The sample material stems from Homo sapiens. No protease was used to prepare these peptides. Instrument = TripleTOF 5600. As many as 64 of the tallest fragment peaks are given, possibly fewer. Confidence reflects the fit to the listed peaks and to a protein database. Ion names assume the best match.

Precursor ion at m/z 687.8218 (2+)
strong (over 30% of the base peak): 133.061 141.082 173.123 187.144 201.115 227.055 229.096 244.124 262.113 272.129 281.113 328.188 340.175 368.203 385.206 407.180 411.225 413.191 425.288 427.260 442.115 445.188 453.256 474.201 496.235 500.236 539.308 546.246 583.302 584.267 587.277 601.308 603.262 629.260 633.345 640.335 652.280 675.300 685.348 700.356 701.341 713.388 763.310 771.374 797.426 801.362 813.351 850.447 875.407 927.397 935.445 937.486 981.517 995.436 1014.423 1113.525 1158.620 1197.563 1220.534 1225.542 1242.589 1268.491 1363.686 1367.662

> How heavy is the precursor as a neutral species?
It comes to 1373.629 Da, via (m/z − 1.00728) × 2.

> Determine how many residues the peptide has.
Number of residues: 13.

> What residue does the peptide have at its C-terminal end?
That is asparagine (N).

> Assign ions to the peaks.
133.06	y1 +N
546.25	y5
675.30	y6 +E
875.41	y8 +SI
272.13	b3 +GDV
385.21	b4 +I
500.24	b5 +D
587.28	b6 +S
700.36	b7 +I
1113.53	b11
1242.59	b12 +E
1225.54	b12-NH3
328.19	internal-DVI

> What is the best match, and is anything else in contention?
GDVIDSIEANVEN, high

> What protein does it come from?
Syntaxin-7 (STX7, O15400), residues 200 to 212.